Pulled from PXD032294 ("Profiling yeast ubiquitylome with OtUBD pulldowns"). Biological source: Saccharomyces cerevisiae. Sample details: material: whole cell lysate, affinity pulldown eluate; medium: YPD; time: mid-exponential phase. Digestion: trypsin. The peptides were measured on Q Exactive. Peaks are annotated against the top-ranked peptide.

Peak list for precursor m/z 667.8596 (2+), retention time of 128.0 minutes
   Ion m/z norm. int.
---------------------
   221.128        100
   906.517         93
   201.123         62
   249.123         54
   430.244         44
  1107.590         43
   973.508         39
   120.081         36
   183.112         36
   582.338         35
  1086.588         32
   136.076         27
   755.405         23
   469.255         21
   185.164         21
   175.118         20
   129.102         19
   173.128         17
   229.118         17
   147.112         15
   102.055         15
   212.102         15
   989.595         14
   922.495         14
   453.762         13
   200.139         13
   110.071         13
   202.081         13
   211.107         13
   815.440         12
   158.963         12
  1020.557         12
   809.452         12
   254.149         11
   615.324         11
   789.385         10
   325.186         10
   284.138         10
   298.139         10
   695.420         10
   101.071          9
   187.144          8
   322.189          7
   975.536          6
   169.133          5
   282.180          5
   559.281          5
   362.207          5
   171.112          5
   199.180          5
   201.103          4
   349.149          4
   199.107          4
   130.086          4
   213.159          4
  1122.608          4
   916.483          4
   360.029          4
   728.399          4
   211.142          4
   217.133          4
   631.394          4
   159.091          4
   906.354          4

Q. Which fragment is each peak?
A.
147.112: y1
430.244: y3
615.324: y5
815.440: y7
916.483: y8
973.508: y9
1086.588: y10
249.123: b2
362.207: b3
129.102: y1-H2O
130.086: y1-NH3
221.128: a2
101.071: imm. Q
120.081: imm. F
159.091: imm. W

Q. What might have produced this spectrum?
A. TFLGTSLGQPWK
Est. probability: 0.99

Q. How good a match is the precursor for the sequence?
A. We calculate m/z 667.8588, so the error is +1.2 ppm.

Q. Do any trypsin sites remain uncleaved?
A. None present.

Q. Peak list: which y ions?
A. y1, y3, y5, y7, y8, y9 and y10.

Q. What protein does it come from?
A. Protein N-terminal amidase (NTA1, P40354), residues 367 to 378.